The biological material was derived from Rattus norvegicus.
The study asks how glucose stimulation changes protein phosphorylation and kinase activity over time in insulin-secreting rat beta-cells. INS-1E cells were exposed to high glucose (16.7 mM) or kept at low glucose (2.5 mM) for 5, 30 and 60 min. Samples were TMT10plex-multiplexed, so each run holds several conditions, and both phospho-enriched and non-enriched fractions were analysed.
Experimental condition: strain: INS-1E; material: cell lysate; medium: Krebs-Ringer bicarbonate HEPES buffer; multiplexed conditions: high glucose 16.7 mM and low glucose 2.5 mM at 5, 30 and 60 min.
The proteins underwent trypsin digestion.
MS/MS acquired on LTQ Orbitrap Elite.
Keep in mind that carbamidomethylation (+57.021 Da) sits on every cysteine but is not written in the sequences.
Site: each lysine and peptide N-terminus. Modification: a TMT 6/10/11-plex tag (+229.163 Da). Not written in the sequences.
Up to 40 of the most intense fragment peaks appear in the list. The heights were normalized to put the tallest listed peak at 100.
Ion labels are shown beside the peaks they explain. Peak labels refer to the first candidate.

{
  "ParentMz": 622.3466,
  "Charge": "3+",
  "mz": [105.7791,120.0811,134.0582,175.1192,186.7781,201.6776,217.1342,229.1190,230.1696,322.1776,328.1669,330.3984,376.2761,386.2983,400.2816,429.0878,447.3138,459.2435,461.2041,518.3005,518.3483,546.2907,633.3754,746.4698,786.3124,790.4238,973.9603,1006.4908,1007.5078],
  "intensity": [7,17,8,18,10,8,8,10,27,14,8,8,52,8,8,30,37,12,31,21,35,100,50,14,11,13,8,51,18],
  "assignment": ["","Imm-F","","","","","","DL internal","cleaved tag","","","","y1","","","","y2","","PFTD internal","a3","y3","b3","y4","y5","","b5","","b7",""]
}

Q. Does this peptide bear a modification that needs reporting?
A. Modifications to report: none.

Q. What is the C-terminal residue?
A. K = lysine.

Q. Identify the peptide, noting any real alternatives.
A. {"CGVPFTDLLDAAK": 0.99}

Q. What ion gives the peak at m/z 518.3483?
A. m/z 518.3483 is assigned as y3, that is, the last 3 residues (AAK), charge 1+.